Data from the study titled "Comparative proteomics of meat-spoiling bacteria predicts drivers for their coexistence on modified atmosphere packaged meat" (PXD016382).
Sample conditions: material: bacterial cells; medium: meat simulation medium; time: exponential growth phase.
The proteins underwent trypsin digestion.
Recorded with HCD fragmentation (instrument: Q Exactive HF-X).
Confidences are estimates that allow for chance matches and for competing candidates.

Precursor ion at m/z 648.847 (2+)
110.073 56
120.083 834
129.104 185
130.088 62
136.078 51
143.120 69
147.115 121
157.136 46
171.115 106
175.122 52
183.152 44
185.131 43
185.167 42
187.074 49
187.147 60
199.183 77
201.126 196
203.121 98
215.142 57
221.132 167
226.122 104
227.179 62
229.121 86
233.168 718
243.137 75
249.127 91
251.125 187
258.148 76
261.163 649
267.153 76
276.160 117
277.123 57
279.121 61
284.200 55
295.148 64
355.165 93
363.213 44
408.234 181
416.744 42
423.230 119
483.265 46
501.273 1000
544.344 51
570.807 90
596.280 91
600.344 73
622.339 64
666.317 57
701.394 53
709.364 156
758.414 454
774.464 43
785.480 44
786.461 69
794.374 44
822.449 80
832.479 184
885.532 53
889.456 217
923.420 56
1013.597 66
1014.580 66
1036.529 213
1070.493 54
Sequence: LFFMGTVPQEK
Conf.: secure
Also possible: none
Chemical formula: C61H93N13O16S
Calculated mass: 1295.6584 Da
Intensity explained: 66%
Cleavages seen: 8 of 10
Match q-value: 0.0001
From protein: PadR family transcriptional regulator (CKN69_06530, A0A2R8A2V5)
Organism: Carnobacterium divergens
Observed mass: 1295.679 Da
Residues the ladder does not order: L1-F2, P8-Q9
Annotation: 120.083 [immonium F], 129.104 [y1-18], 130.088 [y1-17], 147.115 [y1], 201.126 [internal TV], 226.122 [internal PQ], 233.168 [a2], 251.125 [internal FM-28], 258.148 [y2-18], 261.163 [b2], 267.153 [internal FF-28], 276.160 [y2], 279.121 [internal FM], 295.148 [internal FF], 355.165 [internal PQE], 408.234 [b3], 483.265 [y4-18], 501.273 [y4], 600.344 [y5], 701.394 [y6], 758.414 [y7], 889.456 [y8], 1036.529 [y9]